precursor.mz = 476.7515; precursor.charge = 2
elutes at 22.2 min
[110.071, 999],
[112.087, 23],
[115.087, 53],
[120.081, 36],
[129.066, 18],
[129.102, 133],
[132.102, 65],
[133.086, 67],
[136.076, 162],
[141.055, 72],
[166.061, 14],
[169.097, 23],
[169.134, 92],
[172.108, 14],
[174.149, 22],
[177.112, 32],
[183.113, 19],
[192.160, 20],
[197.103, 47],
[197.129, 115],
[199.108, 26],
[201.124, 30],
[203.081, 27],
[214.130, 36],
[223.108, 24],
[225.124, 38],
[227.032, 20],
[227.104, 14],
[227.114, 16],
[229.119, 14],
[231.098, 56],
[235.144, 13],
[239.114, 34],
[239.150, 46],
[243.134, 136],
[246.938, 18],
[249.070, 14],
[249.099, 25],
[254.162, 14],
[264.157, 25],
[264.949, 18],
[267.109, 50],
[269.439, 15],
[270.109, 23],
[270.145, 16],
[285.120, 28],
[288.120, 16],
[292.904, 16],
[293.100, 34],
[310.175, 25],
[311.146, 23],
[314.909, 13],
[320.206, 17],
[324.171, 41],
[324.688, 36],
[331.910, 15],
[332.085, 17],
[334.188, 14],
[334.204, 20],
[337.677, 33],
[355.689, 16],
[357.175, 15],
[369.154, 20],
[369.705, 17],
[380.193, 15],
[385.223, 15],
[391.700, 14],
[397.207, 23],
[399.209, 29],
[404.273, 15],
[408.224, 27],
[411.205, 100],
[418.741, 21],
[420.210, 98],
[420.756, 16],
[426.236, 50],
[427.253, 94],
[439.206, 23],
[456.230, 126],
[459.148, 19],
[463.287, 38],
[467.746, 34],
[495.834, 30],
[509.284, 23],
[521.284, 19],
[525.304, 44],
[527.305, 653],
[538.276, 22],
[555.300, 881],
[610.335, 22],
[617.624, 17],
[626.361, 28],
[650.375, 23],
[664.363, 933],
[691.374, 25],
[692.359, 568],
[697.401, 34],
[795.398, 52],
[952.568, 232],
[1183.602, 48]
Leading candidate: GRQGGVHEL, near certain
Mods: none
Chemical formula: C39H65N15O13
Precursor error: -0.2 ppm
Explained intensity: 64%
Cleavages seen: 6 of 8
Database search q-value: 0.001
Order taken from the database: G1-R2, Q3-G4
Peak identities: 110.071 is Imm-H, 112.087 is Imm-R-17, 132.102 is y1, 197.103 is b2-17, 214.130 is b2, 239.114 is HE-28 internal, 243.134 is y2-18, 249.099 is HE-18 internal, 267.109 is HE internal, 337.677 is b7-18(2+), 380.193 is y3-18, 399.209 is b4, 411.205 is b8(2+), 439.206 is b5-17, 456.230 is b5, 467.746 is parent-18(2+), 527.305 is a6, 538.276 is b6-17, 555.300 is b6, 664.363 is a7, 692.359 is b7

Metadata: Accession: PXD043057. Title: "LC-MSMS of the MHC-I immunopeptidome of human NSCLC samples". The sample comes from Homo sapiens. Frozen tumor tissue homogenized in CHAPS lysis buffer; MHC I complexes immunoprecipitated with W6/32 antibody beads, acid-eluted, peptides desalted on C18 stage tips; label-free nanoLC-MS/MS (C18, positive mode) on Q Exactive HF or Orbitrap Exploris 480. Protease digestion: not performed.